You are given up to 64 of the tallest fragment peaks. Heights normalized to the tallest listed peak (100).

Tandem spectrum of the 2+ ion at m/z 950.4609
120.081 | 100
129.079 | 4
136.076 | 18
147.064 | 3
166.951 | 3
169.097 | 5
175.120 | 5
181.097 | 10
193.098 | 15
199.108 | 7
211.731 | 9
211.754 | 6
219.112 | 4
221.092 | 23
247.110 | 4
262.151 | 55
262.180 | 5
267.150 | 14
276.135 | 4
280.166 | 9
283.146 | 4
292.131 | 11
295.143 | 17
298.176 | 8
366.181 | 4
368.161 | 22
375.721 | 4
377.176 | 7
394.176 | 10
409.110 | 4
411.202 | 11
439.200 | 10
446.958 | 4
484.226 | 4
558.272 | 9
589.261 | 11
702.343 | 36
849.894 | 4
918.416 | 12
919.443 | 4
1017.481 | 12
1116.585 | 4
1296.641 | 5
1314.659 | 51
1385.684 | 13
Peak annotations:
mz,ion
175.12,y1
262.15,y2
377.18,y3
589.26,y5
702.34,y6
918.42,y8
1017.48,y9
1314.66,y12
1385.68,y13
221.09,b2
368.16,b3
1296.64,y12-H2O
193.10,a2
169.10,internal-AP
181.10,internal-PT-H2O
199.11,internal-PT
219.11,internal-FA
267.15,internal-FF-CO
280.17,internal-PTV-H2O
295.14,internal-FF
298.18,internal-PTV
366.18,internal-FFA
120.08,imm. F
136.08,imm. Y
Top hit: GYFFAPTVVTDLPDDSR
Probability: 99%
Elemental formula: C87H126N20O28
Intensity explained: 79%
Bond coverage: 11 of 16
Protein: NAD-dependent succinate-semialdehyde dehydrogenase (gabD4, Q0JZI5)
Location: 359-375
Taxon: Cupriavidus necator
Residues the ladder does not order: G1-Y2, P6-V8, T10-D11, P13-D14

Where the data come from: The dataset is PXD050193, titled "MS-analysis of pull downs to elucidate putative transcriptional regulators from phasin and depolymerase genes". Sample origin: Cupriavidus necator H16. The sample was digested using trypsin. Spectrometer: Q Exactive HF. Fragment m/z values are singly charged equivalents where a charge could be assigned, and as recorded otherwise.